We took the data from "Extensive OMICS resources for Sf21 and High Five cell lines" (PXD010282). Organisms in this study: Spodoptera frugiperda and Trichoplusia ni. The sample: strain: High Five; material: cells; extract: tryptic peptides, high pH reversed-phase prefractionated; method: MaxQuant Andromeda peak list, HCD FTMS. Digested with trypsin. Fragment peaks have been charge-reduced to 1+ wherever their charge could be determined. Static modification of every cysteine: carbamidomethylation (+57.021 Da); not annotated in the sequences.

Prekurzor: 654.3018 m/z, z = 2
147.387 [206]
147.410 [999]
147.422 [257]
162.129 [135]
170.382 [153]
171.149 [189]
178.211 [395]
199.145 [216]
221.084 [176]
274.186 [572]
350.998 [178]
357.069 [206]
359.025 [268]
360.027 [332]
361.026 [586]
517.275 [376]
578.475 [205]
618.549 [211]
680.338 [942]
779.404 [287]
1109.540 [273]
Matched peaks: 274.186 y2; 517.275 y5; 680.338 y6; 779.404 y7
Best match: EGGGNNVYGADVR [high, 90%]
Modified residues: none; Formula: C53H82N18O21; Matched intensity: 30%; Cleavages seen: 4 of 12; Protein match: Glutathione synthetase (LOC113494305, A0A7E5VJC9); Position in protein: 383-395; Taxon: Trichoplusia ni; Stretches of unproven order: E1-N6, G9-D11, V12-R13